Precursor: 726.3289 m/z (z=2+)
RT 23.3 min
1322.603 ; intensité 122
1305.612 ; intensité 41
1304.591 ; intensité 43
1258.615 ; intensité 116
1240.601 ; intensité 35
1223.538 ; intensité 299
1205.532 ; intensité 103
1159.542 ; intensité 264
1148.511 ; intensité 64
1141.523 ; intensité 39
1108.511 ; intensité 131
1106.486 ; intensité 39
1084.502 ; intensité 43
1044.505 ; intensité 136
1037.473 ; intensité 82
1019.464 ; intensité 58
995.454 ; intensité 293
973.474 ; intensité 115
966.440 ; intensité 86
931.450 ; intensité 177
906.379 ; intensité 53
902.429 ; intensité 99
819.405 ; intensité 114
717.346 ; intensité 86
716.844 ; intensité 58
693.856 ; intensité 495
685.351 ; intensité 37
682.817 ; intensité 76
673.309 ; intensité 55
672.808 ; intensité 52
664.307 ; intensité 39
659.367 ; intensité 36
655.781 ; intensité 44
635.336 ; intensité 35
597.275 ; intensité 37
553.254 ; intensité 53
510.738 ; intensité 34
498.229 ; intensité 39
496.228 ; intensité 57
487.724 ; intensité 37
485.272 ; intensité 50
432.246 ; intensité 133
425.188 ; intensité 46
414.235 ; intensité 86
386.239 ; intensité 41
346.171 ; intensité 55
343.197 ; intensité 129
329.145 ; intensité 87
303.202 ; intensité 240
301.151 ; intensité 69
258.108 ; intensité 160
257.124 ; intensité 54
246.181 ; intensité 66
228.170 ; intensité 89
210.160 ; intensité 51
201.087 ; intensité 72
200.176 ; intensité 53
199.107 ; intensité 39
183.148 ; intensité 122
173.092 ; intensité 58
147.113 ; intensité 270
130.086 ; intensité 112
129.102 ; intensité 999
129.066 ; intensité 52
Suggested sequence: AEGAQPTEATAMM(ox)K
Confidence: low, 55%
Lower-ranked matches: AEGAQPTEATAM(ox)MK [low, 45%]
Source protein: Vitellogenin domain-containing protein (pum2, A0A8C4GTF6) | Protein positions: 989-1002 | Neutral mass: 1450.643 Da
Peaks accounted for for the leading candidate: y1 +K (147.113); y3 +MM(ox) (425.188); y4 +A (496.228); y5 +T (597.275); y9 (995.454); y9 2+ (498.229); b2 +AE (201.087); b3 +G (258.108); b4 +A (329.145); y1-H2O (129.102); y1-NH3 (130.086); y9-CH4SO (931.450); y10-NH3 (1106.486); y10-H2O 2+ (553.254); a2 (173.092); a4 (301.151)
Probable second peptide in the scan: KVDAAM(ox)C(cam)NIEGVK (2+), giving b2 (228.170); y2 (246.181); y3 (303.202); b3 (343.197); b4 (414.235); y4 (432.246); b5 (485.272); y6 (659.367); y7 (819.405); b8 (906.379); y8 (966.440); b9 (1019.464); y9 (1037.473); y10 (1108.511); b10 (1148.511); b11 (1205.532); y11 (1223.538); b12 (1304.591); y12 (1322.603)

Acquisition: Sample: Dicentrarchus labrax. The enzyme used for digestion was trypsin. Which instrument? Orbitrap Exploris 480.